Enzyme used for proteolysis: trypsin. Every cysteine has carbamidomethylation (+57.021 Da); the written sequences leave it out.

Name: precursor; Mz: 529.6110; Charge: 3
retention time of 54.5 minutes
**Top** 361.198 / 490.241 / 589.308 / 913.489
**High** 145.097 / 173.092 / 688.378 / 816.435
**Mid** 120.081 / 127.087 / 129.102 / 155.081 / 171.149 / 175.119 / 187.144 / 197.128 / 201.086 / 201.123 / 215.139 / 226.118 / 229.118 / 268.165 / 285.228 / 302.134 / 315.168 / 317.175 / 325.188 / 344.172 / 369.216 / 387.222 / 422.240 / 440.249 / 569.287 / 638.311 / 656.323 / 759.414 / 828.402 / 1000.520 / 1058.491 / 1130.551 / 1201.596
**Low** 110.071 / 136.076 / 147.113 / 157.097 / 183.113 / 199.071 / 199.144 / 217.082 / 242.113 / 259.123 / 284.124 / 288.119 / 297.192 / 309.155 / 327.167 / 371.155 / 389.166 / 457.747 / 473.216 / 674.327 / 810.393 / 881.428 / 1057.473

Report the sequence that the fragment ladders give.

The precursor m/z of 529.6110 at charge 3+ translates to a neutral mass of 1585.811 Da.

y series (read from the C-terminus; start 19.018, water plus a proton):
y1 175.119: +156.101 = R
y2 361.198: +186.079 = W
y3 490.241: +129.043 = E
y4 589.308: +99.067 = V
y5 688.378: +99.070 = V
y6 759.414: +71.036 = A
y7 816.435: +57.021 = G
y8 913.489: +97.054 = P
y9 1000.520: +87.031 = S
The whole peptide (MH+) lies 586.30 above the last y ion, matching residues left unassigned

Reading the b ions from the N-terminus, with a proton (1.007) as the start:
b2 173.092: +172.085 = perhaps A + T (order unknown)
b4 387.222: +214.130 = perhaps L/I + T (order unknown)
b(n) 828.402: +441.180 = residues left unassigned

From b 387.222, y 1000.520 and the neutral mass: 200.08 = perhaps A + E (order unknown)

Result: [gap 172.085][gap 214.130][gap 200.08]SPGAVVEWR, incomplete where a mass is shown.

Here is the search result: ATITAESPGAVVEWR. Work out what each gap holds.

172.085: AT, 172.085 by calculation
214.130: IT, 214.132 by calculation
200.08: AE, 200.080 by calculation
Its calculated mass is 1585.810 Da, and the precursor gives 1585.811.

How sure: near certain, 99%
Annotated peaks:
- y1, 175.119
- y2, 361.198
- y3, 490.241
- y4, 589.308
- y5, 688.378
- y6, 759.414
- y7, 816.435
- y8, 913.489
- y9, 1000.520
- b2, 173.092
- b4, 387.222
- b9, 828.402
- y2-17, 344.172
- y3-17, 473.216
- b2-18, 155.081
- b3-18, 268.165
- b4-18, 369.216
- b5-18, 440.249
- b6-18, 569.287
- b7-18, 656.323
- b9-18, 810.393
- b10-18, 881.428
- a2, 145.097
- int. VV-28, 171.149
- int. TI-28, 187.144
- int. TI-18, 197.128
- int. ES-18, 199.071
- int. VV, 199.144
- int. AE, 201.086
- int. VE-28, 201.123
- int. TI, 215.139
- int. ES, 217.082
- int. PGA, 226.118
- int. VE, 229.118
- int. SPG, 242.113
- int. TAE-18, 284.124
- int. AES, 288.119
- int. TAE, 302.134
- int. PGAV, 325.188
- int. ESPG, 371.155
- int. TAES, 389.166